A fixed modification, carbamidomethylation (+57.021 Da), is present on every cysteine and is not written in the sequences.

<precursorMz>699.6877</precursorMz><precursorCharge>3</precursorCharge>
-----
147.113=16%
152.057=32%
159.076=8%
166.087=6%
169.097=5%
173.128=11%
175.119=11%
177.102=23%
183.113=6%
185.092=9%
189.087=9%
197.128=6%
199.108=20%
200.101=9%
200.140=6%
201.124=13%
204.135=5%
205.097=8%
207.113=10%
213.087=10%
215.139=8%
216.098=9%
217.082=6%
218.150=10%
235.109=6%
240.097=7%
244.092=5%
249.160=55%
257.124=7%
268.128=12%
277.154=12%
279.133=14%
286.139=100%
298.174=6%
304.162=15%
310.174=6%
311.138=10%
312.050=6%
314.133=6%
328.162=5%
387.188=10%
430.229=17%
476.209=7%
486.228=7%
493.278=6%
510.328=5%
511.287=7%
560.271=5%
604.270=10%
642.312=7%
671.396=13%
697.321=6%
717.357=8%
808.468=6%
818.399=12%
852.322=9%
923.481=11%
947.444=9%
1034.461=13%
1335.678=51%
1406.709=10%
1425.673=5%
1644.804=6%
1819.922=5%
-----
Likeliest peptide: YISAQQAPSEVDLEQYKK
P(correct): 90%
Lower-ranked matches: nothing close
Error: -0.6 ppm | Backbone bonds with an ion: 5 of 17 | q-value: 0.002 | Protein's organism: Mus musculus | Observed mass: 2096.041 Da | Specificity: one end was not made by the enzyme
Explained peaks: 249.160 [a2] | 1335.678 [y11] | 147.113 [y1] | 277.154 [b2] | 923.481 [y7] | 1406.709 [y12] | 314.133 [int. PSE] | 328.162 [int. AQQ]

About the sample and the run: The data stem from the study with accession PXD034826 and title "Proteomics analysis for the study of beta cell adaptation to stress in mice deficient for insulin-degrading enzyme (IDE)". The sample was prepared from Mus musculus. Experimental condition: strain: NOD; material: pancreatic islets. The peptides result from digestion with trypsin. Spectrometer: timsTOF. Multiply charged fragments may be listed at their singly charged m/z, since the data were charge-deconvoluted.